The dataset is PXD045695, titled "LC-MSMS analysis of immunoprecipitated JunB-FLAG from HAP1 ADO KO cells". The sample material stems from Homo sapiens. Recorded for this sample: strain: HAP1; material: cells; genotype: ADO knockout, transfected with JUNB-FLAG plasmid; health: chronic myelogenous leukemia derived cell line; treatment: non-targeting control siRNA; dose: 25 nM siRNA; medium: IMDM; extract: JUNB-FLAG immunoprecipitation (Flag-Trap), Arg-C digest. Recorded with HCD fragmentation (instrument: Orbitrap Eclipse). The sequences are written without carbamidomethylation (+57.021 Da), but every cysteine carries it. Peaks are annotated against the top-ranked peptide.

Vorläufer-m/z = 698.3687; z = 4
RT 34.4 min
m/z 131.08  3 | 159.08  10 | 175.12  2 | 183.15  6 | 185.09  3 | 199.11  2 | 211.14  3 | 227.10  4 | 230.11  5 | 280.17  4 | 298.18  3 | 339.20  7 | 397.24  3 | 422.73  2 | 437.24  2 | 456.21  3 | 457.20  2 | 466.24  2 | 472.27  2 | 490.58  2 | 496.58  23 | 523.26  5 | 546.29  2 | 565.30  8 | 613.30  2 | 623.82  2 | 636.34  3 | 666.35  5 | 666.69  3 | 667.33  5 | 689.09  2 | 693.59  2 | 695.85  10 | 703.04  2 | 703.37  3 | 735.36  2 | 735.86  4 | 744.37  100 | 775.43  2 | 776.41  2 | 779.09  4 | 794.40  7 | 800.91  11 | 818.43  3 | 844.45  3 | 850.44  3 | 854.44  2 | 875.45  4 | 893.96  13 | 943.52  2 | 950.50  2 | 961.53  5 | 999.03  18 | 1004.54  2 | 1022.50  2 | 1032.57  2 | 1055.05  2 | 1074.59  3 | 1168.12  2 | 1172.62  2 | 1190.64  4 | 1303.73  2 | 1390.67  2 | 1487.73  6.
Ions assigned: 131.08 a2; 159.08 b2; 175.12 y1; 183.15 internal-PI-CO; 199.11 internal-PE-CO; 211.14 internal-PI; 227.10 internal-PE; 230.11 b3; 280.17 internal-PIS-H2O; 298.18 internal-PIS; 339.20 internal-PIQ; 397.24 internal-PISV; 437.24 internal-PEPI; 456.21 b5; 466.24 y3; 496.58 y14^3; 565.30 internal-PEPIQ; 623.82 y11^2; 666.35 b7; 667.33 y12^2; 695.85 y13^2; 735.36 y14-H2O^2; 735.86 y14-NH3^2; 744.37 y14^2; 779.09 y22^3; 794.40 b8; 800.91 y15^2; 818.43 y6; 850.44 y16^2; 854.44 y24^3; 875.45 y7; 893.96 y17^2; 950.50 y18^2; 999.03 y19^2; 1004.54 b10; 1168.12 y22^2; 1172.62 b12-H2O; 1190.64 b12; 1303.73 b13; 1390.67 y13; 1487.73 y14
Interpretation: SAAPEPIQPISVIPGSGGEKGSHKYQR
Posterior probability: 0.99
Modifications: none
Chemical formula: C122H196N36O39
Theoretical neutral mass: 2789.4460 Da
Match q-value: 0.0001
Order not shown by the fragments: S1-A2, P4-E5, P6-I7, G17-K20, S22-K24, Y25-Q26